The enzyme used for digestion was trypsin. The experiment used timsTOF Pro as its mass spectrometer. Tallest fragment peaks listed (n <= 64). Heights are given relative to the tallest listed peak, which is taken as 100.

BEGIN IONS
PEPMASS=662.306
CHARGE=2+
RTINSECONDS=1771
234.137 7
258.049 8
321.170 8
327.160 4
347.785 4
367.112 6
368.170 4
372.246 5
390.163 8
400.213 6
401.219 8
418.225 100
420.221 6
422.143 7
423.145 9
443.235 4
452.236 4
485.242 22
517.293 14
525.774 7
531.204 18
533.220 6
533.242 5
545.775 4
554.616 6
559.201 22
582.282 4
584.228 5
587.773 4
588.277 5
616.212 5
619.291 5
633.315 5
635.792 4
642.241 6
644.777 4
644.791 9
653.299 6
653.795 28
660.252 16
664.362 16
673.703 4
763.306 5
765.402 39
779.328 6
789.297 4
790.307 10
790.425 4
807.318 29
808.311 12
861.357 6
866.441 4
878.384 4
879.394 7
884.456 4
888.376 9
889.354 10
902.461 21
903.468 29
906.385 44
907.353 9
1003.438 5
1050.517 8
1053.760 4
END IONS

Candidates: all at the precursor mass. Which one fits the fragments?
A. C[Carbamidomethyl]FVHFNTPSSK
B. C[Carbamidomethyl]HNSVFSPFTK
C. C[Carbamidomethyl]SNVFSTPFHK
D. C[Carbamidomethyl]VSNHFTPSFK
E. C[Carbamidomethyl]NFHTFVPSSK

Choose E, C[Carbamidomethyl]NFHTFVPSSK. Matches among the b and y ions: 5 for A, 0 for B, 0 for C, 0 for D and 12 for E.

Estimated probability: 99%
Ions assigned:
321.170  y3 +SSK
418.225  y4 +P
517.293  y5 +V
664.362  y6 +F
765.402  y7 +T
902.461  y8 +H
582.282  y10++ +NF
422.143  b3 +C[Carbamidomethyl]NF
559.201  b4 +H
660.252  b5 +T
807.318  b6 +F
906.385  b7 +V
1003.438  b8 +P
400.213  y4-H2O
884.456  y8-H2O
258.049  b2-NH3
642.241  b5-H2O
789.297  b6-H2O
888.376  b7-H2O
889.354  b7-NH3
531.204  a4
878.384  a7
653.299  parent-H2O++
653.795  parent-NH3++
485.242  internal HTFV
533.242  internal FHTF